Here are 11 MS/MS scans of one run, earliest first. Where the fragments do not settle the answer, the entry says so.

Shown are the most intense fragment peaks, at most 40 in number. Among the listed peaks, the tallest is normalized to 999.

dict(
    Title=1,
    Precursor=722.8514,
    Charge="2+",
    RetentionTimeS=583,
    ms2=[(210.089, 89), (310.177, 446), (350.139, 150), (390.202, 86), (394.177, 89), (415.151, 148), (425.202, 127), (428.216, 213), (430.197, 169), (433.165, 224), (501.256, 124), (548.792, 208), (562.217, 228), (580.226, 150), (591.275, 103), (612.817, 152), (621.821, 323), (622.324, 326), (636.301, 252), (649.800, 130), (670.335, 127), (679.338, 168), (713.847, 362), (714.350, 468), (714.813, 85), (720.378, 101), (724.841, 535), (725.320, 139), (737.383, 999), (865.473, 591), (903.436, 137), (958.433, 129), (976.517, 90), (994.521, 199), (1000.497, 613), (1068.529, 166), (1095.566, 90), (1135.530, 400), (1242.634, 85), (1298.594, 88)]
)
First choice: SDFTEKP(+15.99)AKDYK
Match confidence: 70%
Neutral mass: 1443.688 Da
Assigned peaks:
m/z 310.177: y2
m/z 350.139: b3
m/z 425.202: y3
m/z 428.216: internal P(+15.99)AKD
m/z 433.165: b4-H2O
m/z 562.217: b5-H2O
m/z 580.226: b5
m/z 591.275: internal P(+15.99)AKDY
m/z 612.817: y10-H2O 2+
m/z 621.821: y10 2+
m/z 622.324: y10 2+ iso1
m/z 649.800: b11 2+
m/z 670.335: y11-H2O 2+
m/z 679.338: y11 2+
m/z 713.847: precursor-H2O 2+
m/z 714.350: precursor-NH3 2+
m/z 737.383: y6
m/z 865.473: y7
m/z 976.517: y8-H2O
m/z 994.521: y8
m/z 1095.566: y9
m/z 1135.530: b10
m/z 1242.634: y10
m/z 1298.594: b11

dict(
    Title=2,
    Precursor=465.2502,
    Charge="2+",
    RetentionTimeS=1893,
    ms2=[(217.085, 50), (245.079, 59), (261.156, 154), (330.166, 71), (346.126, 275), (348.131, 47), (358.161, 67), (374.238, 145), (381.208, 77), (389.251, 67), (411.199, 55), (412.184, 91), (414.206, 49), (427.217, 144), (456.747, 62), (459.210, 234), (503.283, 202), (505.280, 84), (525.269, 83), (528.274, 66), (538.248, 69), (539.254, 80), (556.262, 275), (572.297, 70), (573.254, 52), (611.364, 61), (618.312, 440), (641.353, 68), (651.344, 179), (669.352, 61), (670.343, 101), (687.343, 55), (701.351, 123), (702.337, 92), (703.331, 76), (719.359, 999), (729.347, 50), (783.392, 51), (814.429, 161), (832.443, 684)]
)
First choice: PLTDELNK
Match confidence: 99%
Precursor error: -0.8 ppm
Intensity explained: 78%
Neutral mass: 928.486 Da
Cleavage: one end was not made by the enzyme
Assigned peaks:
m/z 245.079: internal DE
m/z 261.156: y2
m/z 330.166: internal LTD
m/z 346.126: internal TDE
m/z 358.161: internal DEL
m/z 374.238: y3
m/z 427.217: b4
m/z 459.210: internal LTDE
m/z 503.283: y4
m/z 538.248: b5-H2O
m/z 556.262: b5
m/z 618.312: y5
m/z 641.353: a6
m/z 651.344: b6-H2O
m/z 669.352: b6
m/z 701.351: y6-H2O
m/z 702.337: y6-NH3
m/z 719.359: y6
m/z 783.392: b7
m/z 814.429: y7-H2O
m/z 832.443: y7

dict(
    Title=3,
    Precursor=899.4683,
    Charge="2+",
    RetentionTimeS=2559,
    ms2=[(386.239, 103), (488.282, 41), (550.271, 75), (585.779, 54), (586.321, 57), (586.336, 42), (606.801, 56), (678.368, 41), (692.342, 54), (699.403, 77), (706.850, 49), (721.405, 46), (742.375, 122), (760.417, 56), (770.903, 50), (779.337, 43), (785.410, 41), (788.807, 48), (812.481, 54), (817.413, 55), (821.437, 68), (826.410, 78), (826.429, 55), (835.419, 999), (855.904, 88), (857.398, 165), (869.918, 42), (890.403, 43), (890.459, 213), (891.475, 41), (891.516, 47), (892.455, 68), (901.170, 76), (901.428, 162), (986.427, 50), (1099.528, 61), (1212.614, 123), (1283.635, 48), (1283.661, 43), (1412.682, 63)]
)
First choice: EVDRLEDELLAEKE(-18.01)K
Match confidence: 75%
Neutral mass: 1796.922 Da
Assigned peaks:
m/z 386.239: y3
m/z 550.271: b9 2+
m/z 586.321: y5
m/z 606.801: b10 2+
m/z 699.403: y6
m/z 706.850: b12 2+
m/z 742.375: b6
m/z 770.903: b13 2+
m/z 785.410: y13 2+
m/z 812.481: y7
m/z 817.413: b14-H2O 2+
m/z 826.410: b14 2+
m/z 826.429: y14-NH3 2+
m/z 857.398: b7
m/z 890.459: precursor-H2O 2+
m/z 986.427: b8
m/z 1099.528: b9
m/z 1212.614: b10
m/z 1283.635: b11
m/z 1412.682: b12

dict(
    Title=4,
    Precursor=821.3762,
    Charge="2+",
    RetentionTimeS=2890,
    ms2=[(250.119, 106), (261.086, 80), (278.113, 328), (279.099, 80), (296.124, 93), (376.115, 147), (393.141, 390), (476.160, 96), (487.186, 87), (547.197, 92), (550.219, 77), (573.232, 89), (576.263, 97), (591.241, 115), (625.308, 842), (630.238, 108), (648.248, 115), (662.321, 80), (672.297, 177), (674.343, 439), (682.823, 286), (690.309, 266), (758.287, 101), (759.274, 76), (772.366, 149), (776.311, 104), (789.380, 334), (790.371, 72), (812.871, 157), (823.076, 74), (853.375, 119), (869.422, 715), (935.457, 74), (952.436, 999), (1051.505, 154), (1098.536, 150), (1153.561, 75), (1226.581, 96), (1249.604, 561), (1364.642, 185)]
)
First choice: no confident match
Neutral mass: 1640.738 Da

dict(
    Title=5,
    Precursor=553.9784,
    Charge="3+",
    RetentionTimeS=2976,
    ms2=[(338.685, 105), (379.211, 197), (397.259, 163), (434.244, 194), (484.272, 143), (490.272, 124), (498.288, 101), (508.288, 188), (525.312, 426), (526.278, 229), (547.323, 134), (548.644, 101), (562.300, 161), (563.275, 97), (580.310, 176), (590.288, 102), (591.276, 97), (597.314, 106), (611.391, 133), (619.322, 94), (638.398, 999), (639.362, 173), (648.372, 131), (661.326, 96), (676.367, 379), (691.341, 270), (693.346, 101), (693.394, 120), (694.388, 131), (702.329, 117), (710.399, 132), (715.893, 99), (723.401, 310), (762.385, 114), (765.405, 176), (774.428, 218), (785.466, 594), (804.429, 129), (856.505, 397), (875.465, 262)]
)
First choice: ITK(+57.02)FEQAFLQHLK
Match confidence: 70%
Neutral mass: 1658.913 Da
Assigned peaks:
m/z 338.685: b5 2+
m/z 379.211: internal LQH
m/z 397.259: y3
m/z 484.272: y8-NH3 2+
m/z 508.288: y4-NH3
m/z 525.312: y4
m/z 526.278: internal FLQH
m/z 547.323: b4
m/z 638.398: y5
m/z 648.372: a5
m/z 676.367: b5
m/z 723.401: y11 2+
m/z 765.405: y12-NH3 2+
m/z 785.466: y6
m/z 804.429: b6
m/z 856.505: y7
m/z 875.465: b7

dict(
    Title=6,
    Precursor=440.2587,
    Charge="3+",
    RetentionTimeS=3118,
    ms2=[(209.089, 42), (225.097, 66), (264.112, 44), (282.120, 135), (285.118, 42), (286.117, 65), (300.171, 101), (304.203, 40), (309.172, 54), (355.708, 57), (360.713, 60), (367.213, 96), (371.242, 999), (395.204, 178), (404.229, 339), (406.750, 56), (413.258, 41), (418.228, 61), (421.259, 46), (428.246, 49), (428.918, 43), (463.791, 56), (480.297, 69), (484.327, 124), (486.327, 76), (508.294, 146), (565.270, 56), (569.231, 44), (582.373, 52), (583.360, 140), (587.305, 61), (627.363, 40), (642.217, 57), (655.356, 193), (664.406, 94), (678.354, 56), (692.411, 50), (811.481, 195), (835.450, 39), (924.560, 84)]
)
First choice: SHGIIFT(-18.01)PIPVR
Match confidence: 90%
Precursor error: -1.1 ppm
Intensity explained: 59%
Neutral mass: 1317.754 Da
Assigned peaks:
m/z 225.097: b2
m/z 264.112: b3-H2O
m/z 282.120: b3
m/z 371.242: y3
m/z 395.204: b4
m/z 418.228: b8 2+
m/z 421.259: internal HGII
m/z 480.297: a5
m/z 484.327: y4
m/z 508.294: b5
m/z 627.363: a6
m/z 655.356: b6
m/z 664.406: y6
m/z 811.481: y7
m/z 835.450: b8
m/z 924.560: y8

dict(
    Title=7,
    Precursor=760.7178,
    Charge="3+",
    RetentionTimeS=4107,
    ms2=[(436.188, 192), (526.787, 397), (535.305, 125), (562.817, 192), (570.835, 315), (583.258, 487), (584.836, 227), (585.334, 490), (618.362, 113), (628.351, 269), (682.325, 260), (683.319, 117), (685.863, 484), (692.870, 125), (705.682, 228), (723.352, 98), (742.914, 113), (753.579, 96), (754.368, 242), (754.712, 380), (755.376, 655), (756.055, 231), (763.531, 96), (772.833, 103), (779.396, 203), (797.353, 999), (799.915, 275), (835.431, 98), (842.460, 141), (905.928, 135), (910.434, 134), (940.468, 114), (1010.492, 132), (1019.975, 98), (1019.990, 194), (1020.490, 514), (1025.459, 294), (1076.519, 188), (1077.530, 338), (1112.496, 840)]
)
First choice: KLIDN(+0.98)KELNVSDIDVFC(+57.02)EK
Match confidence: 95%
Precursor error: -1.7 ppm
Intensity explained: 61%
Neutral mass: 2279.132 Da
Assigned peaks:
m/z 436.188: y3
m/z 526.787: b9-NH3 2+
m/z 535.305: b9 2+
m/z 583.258: y4
m/z 584.836: b10 2+
m/z 585.334: b5
m/z 628.351: b11 2+
m/z 682.325: y5
m/z 685.863: b12 2+
m/z 754.712: precursor-H2O 3+
m/z 797.353: y6
m/z 799.915: b14 2+
m/z 842.460: b7
m/z 905.928: y15 2+
m/z 910.434: y7
m/z 1019.990: y17 2+
m/z 1025.459: y8
m/z 1076.519: y18 2+
m/z 1112.496: y9

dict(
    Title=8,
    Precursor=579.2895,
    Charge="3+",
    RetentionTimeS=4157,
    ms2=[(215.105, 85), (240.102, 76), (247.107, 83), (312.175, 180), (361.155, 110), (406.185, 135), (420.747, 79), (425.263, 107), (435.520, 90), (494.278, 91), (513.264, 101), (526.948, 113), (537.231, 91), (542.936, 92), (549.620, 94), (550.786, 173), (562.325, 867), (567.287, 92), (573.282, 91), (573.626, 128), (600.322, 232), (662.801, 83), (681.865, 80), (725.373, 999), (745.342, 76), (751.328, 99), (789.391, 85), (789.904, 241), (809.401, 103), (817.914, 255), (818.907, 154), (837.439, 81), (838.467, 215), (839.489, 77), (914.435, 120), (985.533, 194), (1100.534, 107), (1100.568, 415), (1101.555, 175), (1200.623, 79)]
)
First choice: TGGASYVDFLYHLHR
Match confidence: 99%
Precursor error: -0.7 ppm
Intensity explained: 62%
Neutral mass: 1734.847 Da
Cleavage: one end was not made by the enzyme
Assigned peaks:
m/z 215.105: internal VD
m/z 312.175: y2
m/z 425.263: y3
m/z 537.231: b6
m/z 550.786: y8 2+
m/z 562.325: y4
m/z 573.282: precursor-H2O 3+
m/z 600.322: y9 2+
m/z 725.373: y5
m/z 751.328: b8
m/z 789.391: y13 2+
m/z 809.401: y14-NH3 2+
m/z 817.914: y14 2+
m/z 838.467: y6
m/z 985.533: y7
m/z 1100.568: y8

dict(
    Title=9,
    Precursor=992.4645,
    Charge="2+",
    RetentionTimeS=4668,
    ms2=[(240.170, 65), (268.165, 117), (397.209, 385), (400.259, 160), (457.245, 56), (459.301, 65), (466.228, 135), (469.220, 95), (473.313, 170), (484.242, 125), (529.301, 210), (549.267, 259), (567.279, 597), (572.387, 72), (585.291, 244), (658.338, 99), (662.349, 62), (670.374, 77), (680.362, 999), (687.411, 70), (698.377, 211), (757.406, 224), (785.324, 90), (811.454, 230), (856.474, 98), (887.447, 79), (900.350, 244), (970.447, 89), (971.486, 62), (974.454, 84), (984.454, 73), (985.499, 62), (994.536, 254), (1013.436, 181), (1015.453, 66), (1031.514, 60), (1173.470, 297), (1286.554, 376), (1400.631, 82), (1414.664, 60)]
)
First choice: (+57.02)-PLESTIIC(+57.02)IDNSDFM(+15.99)R
Match confidence: 75%
Neutral mass: 1982.914 Da
Assigned peaks:
m/z 240.170: a2
m/z 268.165: b2
m/z 397.209: b3
m/z 466.228: b4-H2O
m/z 469.220: y3
m/z 484.242: b4
m/z 567.279: b5-H2O
m/z 585.291: b5
m/z 670.374: a6
m/z 680.362: b6-H2O
m/z 698.377: b6
m/z 785.324: y6
m/z 811.454: b7
m/z 900.350: y7
m/z 971.486: b8
m/z 1013.436: y8
m/z 1173.470: y9
m/z 1286.554: y10

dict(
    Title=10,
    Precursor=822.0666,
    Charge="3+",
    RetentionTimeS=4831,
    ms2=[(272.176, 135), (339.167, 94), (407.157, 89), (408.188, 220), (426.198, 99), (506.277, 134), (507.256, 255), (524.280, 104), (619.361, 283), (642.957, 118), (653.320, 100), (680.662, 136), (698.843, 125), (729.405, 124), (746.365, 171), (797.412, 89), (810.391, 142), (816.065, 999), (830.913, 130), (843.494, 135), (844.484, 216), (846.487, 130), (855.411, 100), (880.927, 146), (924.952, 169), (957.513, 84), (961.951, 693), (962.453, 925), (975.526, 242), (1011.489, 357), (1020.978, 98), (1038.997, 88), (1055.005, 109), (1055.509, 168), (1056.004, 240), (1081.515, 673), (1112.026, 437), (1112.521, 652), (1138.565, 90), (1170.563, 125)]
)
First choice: none found
Neutral mass: 2463.178 Da

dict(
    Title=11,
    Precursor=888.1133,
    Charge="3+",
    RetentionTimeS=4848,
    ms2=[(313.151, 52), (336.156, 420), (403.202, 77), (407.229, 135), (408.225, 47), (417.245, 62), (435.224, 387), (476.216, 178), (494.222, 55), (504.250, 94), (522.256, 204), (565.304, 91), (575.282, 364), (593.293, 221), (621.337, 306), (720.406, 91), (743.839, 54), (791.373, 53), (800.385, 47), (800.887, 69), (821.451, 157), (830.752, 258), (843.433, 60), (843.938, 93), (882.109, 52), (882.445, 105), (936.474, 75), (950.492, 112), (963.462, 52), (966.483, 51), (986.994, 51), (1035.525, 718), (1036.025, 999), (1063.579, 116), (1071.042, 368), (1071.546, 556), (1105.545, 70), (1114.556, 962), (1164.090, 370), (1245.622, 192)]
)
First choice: TAYVSAPTWGNHDSILQTVGFE(+14.02)VR
Match confidence: 80%
Runners-up: TAYVSAPTWGNHDSILQTVGFEVR(+14.02) - 5%
Neutral mass: 2661.318 Da
Assigned peaks (top candidate):
m/z 336.156: b3
m/z 407.229: a4
m/z 417.245: y3
m/z 435.224: b4
m/z 504.250: b5-H2O
m/z 522.256: b5
m/z 575.282: b6-H2O
m/z 593.293: b6
m/z 621.337: y5
m/z 720.406: y6
m/z 821.451: y7
m/z 830.752: y22 3+
m/z 843.433: y15 2+
m/z 843.938: y15 2+ iso1
m/z 882.109: precursor-H2O 3+
m/z 882.445: precursor-NH3 3+
m/z 936.474: y16 2+
m/z 963.462: b18-NH3 2+
m/z 986.994: y17 2+
m/z 1035.525: y18 2+
m/z 1036.025: y18 2+ iso1
m/z 1071.042: y19 2+
m/z 1071.546: y19 2+ iso1
m/z 1105.545: y20-H2O 2+
m/z 1114.556: y20 2+
m/z 1164.090: y21 2+
m/z 1245.622: y22 2+

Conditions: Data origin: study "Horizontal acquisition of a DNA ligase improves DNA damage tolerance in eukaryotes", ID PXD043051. The biological source of the sample is Adineta vaga. Sample details: material: whole animal soluble protein extract. Peptides were produced with trypsin as the protease. Note that the instrument was timsTOF Pro.